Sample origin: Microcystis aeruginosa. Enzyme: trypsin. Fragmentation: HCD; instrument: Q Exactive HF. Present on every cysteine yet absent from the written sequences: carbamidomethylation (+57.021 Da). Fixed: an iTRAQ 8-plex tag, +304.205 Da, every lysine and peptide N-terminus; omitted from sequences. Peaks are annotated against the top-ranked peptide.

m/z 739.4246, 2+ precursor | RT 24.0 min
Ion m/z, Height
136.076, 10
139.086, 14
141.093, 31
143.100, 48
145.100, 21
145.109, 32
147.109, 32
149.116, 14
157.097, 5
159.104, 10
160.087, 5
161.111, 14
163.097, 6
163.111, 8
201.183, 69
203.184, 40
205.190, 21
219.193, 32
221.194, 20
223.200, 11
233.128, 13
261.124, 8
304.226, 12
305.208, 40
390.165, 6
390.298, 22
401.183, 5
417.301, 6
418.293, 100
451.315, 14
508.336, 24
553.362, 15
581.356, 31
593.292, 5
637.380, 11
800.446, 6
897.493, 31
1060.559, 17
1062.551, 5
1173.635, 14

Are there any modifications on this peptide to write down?
No, none.

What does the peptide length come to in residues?
Its length is 7 residues.

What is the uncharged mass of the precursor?
A neutral mass of 1476.835 Da follows from (m/z − 1.00728) × 2.

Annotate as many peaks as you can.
{"451.32": "y1 +K", "508.34": "y2 +G", "637.38": "y3 +E", "800.45": "y4 +Y", "897.49": "y5 +P", "1060.56": "y6 +Y", "418.29": "b1 +I", "581.36": "b2 +Y", "390.30": "a1", "553.36": "a2", "390.17": "internal-PYE", "136.08": "imm Y", "305.21": "cleaved tag"}

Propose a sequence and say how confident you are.
- IYPYEGK (prob. 0.99)

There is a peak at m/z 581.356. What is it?
m/z 581.356 represents b2, namely the first 2 residues (IY), charge 1+.